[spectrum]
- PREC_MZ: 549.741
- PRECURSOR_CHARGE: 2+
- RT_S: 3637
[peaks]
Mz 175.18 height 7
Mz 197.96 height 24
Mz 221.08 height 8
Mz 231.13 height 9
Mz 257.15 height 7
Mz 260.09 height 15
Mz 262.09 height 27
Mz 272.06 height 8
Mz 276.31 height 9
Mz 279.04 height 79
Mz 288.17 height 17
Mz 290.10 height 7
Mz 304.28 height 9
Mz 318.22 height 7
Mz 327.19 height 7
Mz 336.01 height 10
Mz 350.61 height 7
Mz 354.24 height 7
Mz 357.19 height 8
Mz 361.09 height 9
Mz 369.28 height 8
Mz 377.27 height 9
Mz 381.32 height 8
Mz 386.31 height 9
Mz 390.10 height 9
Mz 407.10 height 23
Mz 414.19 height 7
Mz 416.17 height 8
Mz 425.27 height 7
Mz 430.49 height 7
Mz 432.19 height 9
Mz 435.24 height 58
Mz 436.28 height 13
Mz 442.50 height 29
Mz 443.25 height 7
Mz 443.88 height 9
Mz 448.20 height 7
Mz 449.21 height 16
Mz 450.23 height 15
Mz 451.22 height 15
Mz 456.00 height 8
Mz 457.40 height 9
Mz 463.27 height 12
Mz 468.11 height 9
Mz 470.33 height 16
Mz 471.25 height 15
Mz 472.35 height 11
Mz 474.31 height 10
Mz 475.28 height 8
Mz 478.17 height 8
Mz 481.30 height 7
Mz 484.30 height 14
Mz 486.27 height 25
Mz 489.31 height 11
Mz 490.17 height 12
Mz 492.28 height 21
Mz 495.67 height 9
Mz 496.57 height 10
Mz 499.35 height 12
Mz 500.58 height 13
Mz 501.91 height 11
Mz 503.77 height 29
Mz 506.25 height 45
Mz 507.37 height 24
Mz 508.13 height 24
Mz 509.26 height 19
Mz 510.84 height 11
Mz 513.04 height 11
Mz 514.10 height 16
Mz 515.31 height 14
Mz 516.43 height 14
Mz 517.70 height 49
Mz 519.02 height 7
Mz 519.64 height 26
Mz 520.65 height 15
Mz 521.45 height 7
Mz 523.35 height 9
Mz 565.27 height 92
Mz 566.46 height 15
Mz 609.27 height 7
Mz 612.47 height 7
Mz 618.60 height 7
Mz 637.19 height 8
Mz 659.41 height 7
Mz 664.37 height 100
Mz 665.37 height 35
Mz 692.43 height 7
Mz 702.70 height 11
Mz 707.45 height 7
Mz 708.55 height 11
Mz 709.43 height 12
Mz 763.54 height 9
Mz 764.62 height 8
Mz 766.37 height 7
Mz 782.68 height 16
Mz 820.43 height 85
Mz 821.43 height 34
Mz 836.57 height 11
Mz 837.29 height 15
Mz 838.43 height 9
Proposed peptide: MM[Oxidation]GVVGMDSR (fair) / M[Oxidation]MGVVGMDSR (speculative)
The site of the modification is ambiguous.
Peaks accounted for (first sequence): 175.18 [y1]; 262.09 [y2]; 279.04 [b2]; 318.22 [b3-H2O]; 377.27 [y3]; 435.24 [b4]; 436.28 [b4 13C]; 565.27 [y5]; 566.46 [y5 13C]; 664.37 [y6]; 665.37 [y6 13C]; 763.54 [y7]; 820.43 [y8]; 821.43 [y8 13C]; 837.29 [b8]; 838.43 [b8 13C]

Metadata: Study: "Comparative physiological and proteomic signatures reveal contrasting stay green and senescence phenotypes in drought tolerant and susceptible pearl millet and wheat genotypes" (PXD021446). The study's record names Triticum aestivum and [Pennisetum] glaucum subsp. monodii. Sample details: extract: total protein, SDS-PAGE pre-fractionated, in-gel tryptic digest. The peptides come from proteins digested with trypsin. Run on LTQ Orbitrap Elite, fragmented with CID. The fragment scans are low resolution (about ±0.5 m/z).